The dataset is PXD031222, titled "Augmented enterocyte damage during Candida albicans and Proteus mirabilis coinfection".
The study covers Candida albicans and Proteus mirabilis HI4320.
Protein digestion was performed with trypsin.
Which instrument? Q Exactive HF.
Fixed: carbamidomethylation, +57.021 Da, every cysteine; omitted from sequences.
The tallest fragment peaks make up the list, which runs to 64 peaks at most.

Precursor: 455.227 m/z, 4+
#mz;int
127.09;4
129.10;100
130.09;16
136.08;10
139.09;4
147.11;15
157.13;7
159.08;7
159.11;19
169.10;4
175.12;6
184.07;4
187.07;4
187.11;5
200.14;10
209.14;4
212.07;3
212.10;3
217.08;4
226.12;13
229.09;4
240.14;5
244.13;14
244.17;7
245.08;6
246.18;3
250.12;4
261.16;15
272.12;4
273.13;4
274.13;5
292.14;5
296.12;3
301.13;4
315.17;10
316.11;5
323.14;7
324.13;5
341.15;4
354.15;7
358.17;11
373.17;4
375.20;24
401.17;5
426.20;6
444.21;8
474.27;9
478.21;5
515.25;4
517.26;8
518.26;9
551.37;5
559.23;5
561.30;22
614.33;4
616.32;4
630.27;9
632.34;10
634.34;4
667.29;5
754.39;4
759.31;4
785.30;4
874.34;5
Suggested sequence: AKDEADEKDAIASVNNK, firm
Modifications: none | Elemental formula: C74H124N22O31 | Calculated mass: 1816.8803 Da | Explained intensity: 56% | Backbone bonds with an ion: 12 of 16 | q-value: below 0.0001 | Protein match: 30S ribosomal protein S1 (rpsA, B4ET27) | Species: Proteus mirabilis
Labelled peaks: 129.10 y1-H2O, 375.20 y3, 561.30 y5, 130.09 y1-NH3, 147.11 y1, 261.16 y2, 244.13 y2-NH3, 358.17 y3-NH3, 632.34 y6, 200.14 b2, 315.17 b3, 474.27 y4, 630.27 b6, 444.21 b4, 426.20 b4-H2O, 316.11 DEA internal, 373.17 KDE internal, 759.31 b7, 614.33 y6-H2O, 515.25 b5